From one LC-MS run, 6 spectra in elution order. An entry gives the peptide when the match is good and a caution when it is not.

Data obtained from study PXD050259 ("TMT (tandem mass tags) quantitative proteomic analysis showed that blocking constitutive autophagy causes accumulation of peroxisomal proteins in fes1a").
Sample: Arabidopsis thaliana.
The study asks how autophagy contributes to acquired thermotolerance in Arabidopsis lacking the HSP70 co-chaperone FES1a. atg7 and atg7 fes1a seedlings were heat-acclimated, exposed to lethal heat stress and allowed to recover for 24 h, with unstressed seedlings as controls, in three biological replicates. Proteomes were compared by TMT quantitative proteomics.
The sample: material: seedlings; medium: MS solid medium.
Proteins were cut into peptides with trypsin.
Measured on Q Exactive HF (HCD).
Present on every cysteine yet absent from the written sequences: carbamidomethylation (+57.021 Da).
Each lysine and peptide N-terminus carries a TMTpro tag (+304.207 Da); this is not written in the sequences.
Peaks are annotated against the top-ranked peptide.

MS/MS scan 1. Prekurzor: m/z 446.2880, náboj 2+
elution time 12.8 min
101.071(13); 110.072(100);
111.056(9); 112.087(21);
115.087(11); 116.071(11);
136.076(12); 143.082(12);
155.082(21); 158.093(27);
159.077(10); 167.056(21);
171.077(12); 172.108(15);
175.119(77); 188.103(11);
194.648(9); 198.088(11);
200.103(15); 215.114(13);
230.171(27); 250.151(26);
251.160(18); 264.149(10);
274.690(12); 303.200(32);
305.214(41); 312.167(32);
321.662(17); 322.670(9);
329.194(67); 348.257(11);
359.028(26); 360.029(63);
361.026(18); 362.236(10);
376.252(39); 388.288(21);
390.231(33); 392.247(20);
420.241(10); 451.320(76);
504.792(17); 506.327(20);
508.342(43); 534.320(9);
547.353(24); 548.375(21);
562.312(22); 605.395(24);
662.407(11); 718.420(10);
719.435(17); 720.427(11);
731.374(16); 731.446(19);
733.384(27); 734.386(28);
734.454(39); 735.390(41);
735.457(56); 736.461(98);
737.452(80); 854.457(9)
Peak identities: nothing assigned
Leading candidate: unassigned
Measured neutral mass: 890.561 Da

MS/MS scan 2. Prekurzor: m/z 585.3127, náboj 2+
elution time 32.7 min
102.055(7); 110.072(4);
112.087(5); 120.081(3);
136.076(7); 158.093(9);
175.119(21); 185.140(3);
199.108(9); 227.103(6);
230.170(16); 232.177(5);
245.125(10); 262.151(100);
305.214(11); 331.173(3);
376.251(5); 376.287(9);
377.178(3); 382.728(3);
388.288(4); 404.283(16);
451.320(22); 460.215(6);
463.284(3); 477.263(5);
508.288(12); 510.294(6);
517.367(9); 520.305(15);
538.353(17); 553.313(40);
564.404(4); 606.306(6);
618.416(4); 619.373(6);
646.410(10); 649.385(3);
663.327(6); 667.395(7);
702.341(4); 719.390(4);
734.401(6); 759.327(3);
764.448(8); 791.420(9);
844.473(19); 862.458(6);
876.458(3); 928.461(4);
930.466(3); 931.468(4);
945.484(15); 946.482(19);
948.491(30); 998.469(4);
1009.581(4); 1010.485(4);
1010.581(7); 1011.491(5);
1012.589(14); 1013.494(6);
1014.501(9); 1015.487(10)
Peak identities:
ion	m/z
y2	262.15
precursor-CH4SO^2	553.31
y1	175.12
b5-CH4SO	844.47
b1	404.28
cleaved tag	305.21
b3	646.41
y2-NH3	245.13
b2	517.37
y1-NH3	158.09
a1	376.29
Imm-E	102.06
y4-CH4SO	460.22
Imm-R-NH3	112.09
a3	618.42
y6-CH4SO	702.34
y3	377.18
Leading candidate: VLEM[Oxidation]DSR
Match confidence: 85%
Theoretical neutral mass: 1168.6083 Da; Measured neutral mass: 1168.611 Da

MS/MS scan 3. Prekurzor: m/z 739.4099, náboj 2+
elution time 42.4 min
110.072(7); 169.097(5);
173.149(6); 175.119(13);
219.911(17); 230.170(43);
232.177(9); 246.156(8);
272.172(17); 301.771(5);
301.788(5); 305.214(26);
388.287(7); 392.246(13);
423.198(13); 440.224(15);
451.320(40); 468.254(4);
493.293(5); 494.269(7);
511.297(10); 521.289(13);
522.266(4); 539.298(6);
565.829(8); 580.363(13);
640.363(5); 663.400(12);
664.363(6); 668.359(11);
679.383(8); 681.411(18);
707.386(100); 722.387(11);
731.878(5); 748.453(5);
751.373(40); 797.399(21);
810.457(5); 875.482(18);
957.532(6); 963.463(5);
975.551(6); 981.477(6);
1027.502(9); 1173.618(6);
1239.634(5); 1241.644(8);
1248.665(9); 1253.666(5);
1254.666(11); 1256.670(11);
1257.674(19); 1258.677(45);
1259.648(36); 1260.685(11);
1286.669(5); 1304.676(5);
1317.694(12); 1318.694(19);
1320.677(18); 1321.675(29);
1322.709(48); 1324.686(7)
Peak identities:
ion	m/z
y1	451.32
cleaved tag	305.21
b4	797.40
y3	681.41
y2	580.36
b1	392.25
b2	521.29
y3-H2O	663.40
b3	668.36
b6	1027.50
y5	957.53
a2	493.29
y4	810.46
a3	640.36
Leading candidate: SEFETEK
Match confidence: 90%
Theoretical neutral mass: 1476.7957 Da; Measured neutral mass: 1476.805 Da

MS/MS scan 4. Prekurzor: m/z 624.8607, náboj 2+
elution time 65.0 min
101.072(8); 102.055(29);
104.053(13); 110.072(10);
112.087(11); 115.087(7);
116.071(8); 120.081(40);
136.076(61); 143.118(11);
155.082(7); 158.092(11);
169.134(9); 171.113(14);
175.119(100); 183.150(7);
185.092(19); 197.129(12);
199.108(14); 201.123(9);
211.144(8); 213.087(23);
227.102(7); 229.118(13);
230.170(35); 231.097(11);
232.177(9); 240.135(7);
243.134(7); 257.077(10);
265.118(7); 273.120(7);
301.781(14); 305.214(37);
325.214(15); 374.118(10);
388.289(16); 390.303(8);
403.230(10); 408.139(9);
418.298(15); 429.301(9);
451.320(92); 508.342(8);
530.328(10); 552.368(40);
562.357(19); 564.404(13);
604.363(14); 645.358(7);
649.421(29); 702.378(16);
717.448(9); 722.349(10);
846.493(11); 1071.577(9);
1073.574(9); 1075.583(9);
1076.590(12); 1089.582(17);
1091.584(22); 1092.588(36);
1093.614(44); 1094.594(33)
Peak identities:
ion	m/z
y1	175.12
cleaved tag	305.21
Imm-E	102.06
y6	702.38
b1	418.30
b3	604.36
y1-NH3	158.09
Imm-R-NH3	112.09
b5	846.49
y3	403.23
b4	717.45
a1	390.30
y2-NH3	273.12
y5	645.36
Leading candidate: LEGLELDR
Match confidence: 85%
Theoretical neutral mass: 1247.7046 Da; Measured neutral mass: 1247.707 Da

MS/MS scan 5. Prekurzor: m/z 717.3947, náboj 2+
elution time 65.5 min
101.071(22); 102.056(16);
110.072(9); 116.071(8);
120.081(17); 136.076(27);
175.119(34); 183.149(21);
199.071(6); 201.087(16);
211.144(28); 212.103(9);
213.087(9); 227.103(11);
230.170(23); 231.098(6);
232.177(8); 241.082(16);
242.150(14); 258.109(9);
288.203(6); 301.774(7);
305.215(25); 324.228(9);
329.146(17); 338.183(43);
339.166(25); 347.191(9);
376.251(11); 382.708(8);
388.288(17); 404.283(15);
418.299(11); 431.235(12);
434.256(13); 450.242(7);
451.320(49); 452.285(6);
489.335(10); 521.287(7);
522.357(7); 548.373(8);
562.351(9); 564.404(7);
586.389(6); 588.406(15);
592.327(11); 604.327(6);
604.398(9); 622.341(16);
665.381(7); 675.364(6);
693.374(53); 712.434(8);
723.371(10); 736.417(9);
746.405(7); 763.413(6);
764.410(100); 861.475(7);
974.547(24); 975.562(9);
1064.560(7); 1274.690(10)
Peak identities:
ion	m/z
b5	764.41
b4	693.37
cleaved tag	305.22
b7	974.55
Imm-Q	101.07
y3-H2O	329.15
y2-H2O	201.09
Imm-E	102.06
b3	622.34
b1	434.26
a5	736.42
internal PLL	324.23
b5-H2O	746.41
b2	521.29
a4	665.38
b3-H2O	604.33
b4-H2O	675.36
internal PLLQ	452.29
Leading candidate: ESTAAPLLQEA
Match confidence: 90%
Theoretical neutral mass: 1432.7734 Da; Measured neutral mass: 1432.775 Da

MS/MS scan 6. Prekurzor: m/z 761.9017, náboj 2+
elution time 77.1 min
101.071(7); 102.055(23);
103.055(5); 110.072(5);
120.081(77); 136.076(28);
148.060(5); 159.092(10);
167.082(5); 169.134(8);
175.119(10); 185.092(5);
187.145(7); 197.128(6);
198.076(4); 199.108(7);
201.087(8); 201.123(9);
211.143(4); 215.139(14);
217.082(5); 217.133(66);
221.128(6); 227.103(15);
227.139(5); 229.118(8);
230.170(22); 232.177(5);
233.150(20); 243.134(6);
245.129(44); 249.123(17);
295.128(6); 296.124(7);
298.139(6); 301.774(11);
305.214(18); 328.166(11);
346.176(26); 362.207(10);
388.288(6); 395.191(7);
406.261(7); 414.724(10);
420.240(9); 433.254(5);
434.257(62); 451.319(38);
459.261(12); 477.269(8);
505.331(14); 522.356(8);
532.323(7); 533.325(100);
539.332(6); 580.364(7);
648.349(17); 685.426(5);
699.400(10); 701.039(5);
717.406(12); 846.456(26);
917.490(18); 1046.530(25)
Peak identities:
ion	m/z
b2	533.33
Imm-F	120.08
internal PF-CO	217.13
b1	434.26
internal PF	245.13
internal PFT	346.18
b5	846.46
b7	1046.53
Imm-E	102.06
y2	233.15
cleaved tag	305.21
b6	917.49
internal FT	249.12
internal EP	227.10
y2-H2O	215.14
a2	505.33
y4-H2O	459.26
b4	717.41
internal PFT-H2O	328.17
y3-H2O	362.21
b4-H2O	699.40
internal VP-CO	169.13
internal EA	201.09
y4	477.27
a1	406.26
internal EP-CO	199.11
internal FT-CO	221.13
internal AEP	298.14
internal VP	197.13
internal PS	185.09
internal SE	217.08
internal PS-H2O	167.08
Leading candidate: EVPSEAEPFTL
Match confidence: 90%
Theoretical neutral mass: 1521.7887 Da; Measured neutral mass: 1521.789 Da